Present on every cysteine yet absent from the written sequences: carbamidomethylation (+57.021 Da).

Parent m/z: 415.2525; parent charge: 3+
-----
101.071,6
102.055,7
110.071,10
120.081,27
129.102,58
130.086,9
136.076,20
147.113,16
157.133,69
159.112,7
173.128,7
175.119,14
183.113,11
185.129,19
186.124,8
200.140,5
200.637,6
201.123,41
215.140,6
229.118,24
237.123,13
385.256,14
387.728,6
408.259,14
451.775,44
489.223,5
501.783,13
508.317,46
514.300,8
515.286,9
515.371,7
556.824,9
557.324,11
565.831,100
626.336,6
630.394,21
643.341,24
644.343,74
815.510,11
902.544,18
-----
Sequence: IDLSGKDVIRK
Assignment confidence: 99%
Modified residues: none; Chemical formula: C54H98N16O17; Mass error: +4.9 ppm; Measured neutral mass: 1242.736 Da; Order not fixed by the main ion series: G5-K6, V8-R10
Labelled peaks:
147.113 y1+
515.371 y4+
630.394 y5+
815.510 y7+
408.259 y7++
902.544 y8+
451.775 y8++
508.317 y9++
565.831 y10++
229.118 b2+
129.102 y1-H2O+
130.086 y1-NH3+
200.140 y3-NH3++
556.824 y10-H2O++
201.123 a2+
186.124 int GK
557.324 y10-H2O++ M+1

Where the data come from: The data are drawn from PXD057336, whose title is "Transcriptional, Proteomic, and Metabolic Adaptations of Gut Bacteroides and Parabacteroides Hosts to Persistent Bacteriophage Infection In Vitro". For digestion, trypsin was used. Fragmentation by HCD; spectra measured on Orbitrap Exploris 480.